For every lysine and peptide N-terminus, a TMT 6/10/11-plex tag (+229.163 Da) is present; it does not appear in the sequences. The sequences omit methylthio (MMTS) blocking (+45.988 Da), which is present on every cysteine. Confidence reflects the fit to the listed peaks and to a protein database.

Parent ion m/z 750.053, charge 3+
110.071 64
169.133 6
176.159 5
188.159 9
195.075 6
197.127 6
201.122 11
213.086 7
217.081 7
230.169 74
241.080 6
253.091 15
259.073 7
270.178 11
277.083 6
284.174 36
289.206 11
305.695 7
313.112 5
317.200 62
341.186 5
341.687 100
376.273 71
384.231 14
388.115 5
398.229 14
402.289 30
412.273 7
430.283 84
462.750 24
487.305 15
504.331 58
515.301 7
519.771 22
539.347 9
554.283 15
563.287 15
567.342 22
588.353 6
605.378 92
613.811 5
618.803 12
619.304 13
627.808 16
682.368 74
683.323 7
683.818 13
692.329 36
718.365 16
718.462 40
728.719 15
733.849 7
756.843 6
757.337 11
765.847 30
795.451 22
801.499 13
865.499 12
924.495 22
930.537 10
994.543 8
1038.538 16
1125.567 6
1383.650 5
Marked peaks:
y(1) +K	376.273
y(2) +Q	504.331
y(3) +T	605.378
y(4) +L	718.462
y(5) +M(ox)	865.499
y(6) +E	994.543
b(1) +S	317.200
b(2) +I	430.283
b(3) +H	567.342
b(3)(2+)	284.174
b(4) +D	682.368
b(4)(2+)	341.687
b(5) +I	795.451
b(5)(2+)	398.229
b(6) +E	924.495
b(6)(2+)	462.750
b(7) +N	1038.538
b(7)(2+)	519.771
b(8) +S	1125.567
b(8)(2+)	563.287
b(9)(2+) +E	627.808
b(10) +E	1383.650
b(10)(2+)	692.329
b(11)(2+) +M(ox)	765.847
y(2)-NH3	487.305
y(3)-NH3	588.353
y(5)-CH4SO	801.499
y(6)-CH4SO	930.537
b(2)-H2O	412.273
b(8)-H2O(2+)	554.283
b(9)-H2O(2+)	618.803
b(10)-H2O(2+)	683.323
b(10)-NH3(2+)	683.818
b(11)-H2O(2+)	756.843
b(11)-NH3(2+)	757.337
a(1)	289.206
a(2)	402.289
a(3)	539.347
prec-CH4SO(3+)	728.719
int SE	217.081
int HD	253.091
int EM(ox)-H2O	259.073
int EM(ox)	277.083
Imm-H	110.071
whole tag	230.169
b(9)-H2O(2+)+i	619.304
Peptide candidates:
  SIHDIENSEEM(ox)LTQK (0.99)
Mods: oxidation on M11; Molecular formula: C89[13C]8H160N22[15N]2O34S; Share of listed intensity explained: 90%; Bonds covered: 14 of 14; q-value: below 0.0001; Taxon: Rattus norvegicus; Order not shown by the fragments: none

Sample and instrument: Species in the dataset: Mus musculus and Rattus norvegicus. The proteins were cleaved with trypsin. Instrument | Q Exactive HF.